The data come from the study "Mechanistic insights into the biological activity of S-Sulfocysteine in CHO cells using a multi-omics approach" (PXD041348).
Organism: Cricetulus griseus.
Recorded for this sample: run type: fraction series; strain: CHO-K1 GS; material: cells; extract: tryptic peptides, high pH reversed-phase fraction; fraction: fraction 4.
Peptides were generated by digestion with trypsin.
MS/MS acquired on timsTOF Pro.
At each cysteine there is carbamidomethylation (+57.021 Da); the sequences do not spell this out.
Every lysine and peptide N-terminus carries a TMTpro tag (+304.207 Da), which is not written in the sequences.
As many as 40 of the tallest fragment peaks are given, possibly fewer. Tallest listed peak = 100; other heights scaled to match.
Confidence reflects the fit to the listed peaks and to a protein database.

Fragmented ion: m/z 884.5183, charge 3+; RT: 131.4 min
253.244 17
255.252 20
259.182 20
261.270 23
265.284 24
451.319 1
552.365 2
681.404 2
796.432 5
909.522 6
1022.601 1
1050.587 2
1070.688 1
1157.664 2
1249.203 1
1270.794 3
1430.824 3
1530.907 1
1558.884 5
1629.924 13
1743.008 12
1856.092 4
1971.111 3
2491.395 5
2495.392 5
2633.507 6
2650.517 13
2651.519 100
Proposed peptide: KYGISLCQAILDETK [near certain, 99%]
Mods: only the fixed ones
Theoretical neutral mass: 2650.5186 Da
Error: +5.5 ppm
Cleavages seen: 10 of 14
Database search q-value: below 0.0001
Source protein: Annexin (Anxa1, G3I5L3)
Residues: 318-332
Order not fixed by the main ion series: K1-I4, S5-L6
Ion assignments: 451.319 y1, 552.365 y2, 681.404 y3, 796.432 y4, 909.522 y5, 1022.601 y6, 1070.688 b4, 1270.794 b6, 1430.824 b7, 1558.884 b8, 1629.924 b9, 1743.008 b10, 1856.092 b11, 1971.111 b12, 1050.587 b13 2+, 2651.519 precursor